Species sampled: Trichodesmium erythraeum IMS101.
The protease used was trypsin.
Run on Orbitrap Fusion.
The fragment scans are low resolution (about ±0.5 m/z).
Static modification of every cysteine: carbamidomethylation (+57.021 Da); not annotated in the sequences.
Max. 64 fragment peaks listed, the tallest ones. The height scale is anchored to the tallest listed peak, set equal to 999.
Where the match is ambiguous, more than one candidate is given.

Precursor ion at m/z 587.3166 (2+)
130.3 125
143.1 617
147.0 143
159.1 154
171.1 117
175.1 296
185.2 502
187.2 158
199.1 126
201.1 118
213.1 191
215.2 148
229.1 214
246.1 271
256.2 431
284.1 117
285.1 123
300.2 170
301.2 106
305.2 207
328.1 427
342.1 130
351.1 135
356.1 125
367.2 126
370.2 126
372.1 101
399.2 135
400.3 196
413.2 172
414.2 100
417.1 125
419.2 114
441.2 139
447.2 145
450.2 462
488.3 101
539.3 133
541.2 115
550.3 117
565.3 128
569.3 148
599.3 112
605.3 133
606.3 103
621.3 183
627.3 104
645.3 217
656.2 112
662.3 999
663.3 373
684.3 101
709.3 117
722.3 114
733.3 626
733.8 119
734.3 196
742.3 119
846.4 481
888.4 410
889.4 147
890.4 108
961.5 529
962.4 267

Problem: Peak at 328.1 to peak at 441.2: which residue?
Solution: Difference 113.1, in line with leucine or isoleucine (L/I) (residue mass 113.1).

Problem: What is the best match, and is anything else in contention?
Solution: VLDLAPDFQR
ID confidence: high, 99%

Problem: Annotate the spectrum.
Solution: 175.1 -> y(1) | 185.2 -> a(2) | 213.1 -> b(2) | 285.1 -> y(2)-H2O | 300.2 -> a(3) | 328.1 -> b(3) | 367.2 -> y(6)(2+) | 413.2 -> a(4) | 441.2 -> b(4) | 450.2 -> y(3) | 565.3 -> y(4) | 645.3 -> y(5)-NH3 | 662.3 -> y(5) | 663.3 -> y(5) iso1 | 733.3 -> y(6) | 846.4 -> y(7) | 961.5 -> y(8) | 962.4 -> y(8) iso1

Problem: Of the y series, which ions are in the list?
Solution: y1, y3, y4, y5, y6, y7 and y8.